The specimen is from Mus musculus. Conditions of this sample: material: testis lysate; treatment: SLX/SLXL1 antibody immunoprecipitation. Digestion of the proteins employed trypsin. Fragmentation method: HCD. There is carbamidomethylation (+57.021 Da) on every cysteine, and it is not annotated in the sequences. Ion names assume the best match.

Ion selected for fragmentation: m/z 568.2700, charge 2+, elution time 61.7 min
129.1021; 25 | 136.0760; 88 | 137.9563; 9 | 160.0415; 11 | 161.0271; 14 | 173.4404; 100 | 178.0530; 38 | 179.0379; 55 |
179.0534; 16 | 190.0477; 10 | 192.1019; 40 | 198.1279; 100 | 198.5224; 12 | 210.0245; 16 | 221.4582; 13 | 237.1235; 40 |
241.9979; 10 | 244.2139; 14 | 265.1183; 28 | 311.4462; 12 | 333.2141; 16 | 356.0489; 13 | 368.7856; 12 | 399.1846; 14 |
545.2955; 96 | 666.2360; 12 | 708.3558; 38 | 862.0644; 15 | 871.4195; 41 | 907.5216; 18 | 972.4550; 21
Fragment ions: y1-H2O+ (129.1021), immonium Y (136.0760), a2+ (237.1235), b2+ (265.1183), y3+ (333.2141), int. PDSV (399.1846), y5+ (545.2955), y6+ (708.3558), y7+ (871.4195)
Putative peptide: YTYYPDSVK
Certainty: 99%
Monoisotopic mass: 1134.5233 Da; Mass error: +1.9 ppm; Bonds covered: 4 of 8; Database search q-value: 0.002; Observed mass: 1134.525 Da; Residues the ladder does not order: Y1-T2, P5-D6, S7-K9